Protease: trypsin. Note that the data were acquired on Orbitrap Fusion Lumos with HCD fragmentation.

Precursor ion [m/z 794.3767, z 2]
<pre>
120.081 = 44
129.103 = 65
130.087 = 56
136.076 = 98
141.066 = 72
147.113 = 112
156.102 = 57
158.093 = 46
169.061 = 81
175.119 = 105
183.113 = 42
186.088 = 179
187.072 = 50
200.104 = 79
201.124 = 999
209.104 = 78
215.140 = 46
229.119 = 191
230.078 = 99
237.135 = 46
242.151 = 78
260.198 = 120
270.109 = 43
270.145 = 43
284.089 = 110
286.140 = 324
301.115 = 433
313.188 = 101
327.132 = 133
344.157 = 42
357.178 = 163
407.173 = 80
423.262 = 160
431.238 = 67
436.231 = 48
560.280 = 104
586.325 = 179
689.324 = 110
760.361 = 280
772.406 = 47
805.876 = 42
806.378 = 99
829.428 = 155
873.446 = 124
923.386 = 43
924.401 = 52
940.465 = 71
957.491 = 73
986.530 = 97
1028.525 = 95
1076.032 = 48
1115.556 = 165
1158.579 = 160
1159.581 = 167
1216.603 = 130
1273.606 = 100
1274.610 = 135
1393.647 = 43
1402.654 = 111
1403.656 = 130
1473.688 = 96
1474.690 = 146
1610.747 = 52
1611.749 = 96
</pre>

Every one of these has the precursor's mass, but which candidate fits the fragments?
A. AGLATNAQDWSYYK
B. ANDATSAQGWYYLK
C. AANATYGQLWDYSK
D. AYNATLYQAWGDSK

B, ANDATSAQGWYYLK.

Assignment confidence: 99%
Labelled peaks:
* 301.115 = b3
* 586.325 = y4
* 186.088 = b2
* 1115.556 = y9
* 423.262 = y3
* 829.428 = y6
* 1216.603 = y10
* 260.198 = y2
* 147.113 = y1
* 284.089 = b3-NH3
* 136.076 = imm(Y)
* 1028.525 = y8
* 169.061 = b2-NH3
* 407.173 = int GWY
* 957.491 = y7
* 940.465 = y7-NH3
* 129.103 = y1-H2O
* 130.087 = y1-NH3
* 772.406 = y5
* 158.093 = a2
* 344.157 = int SAQG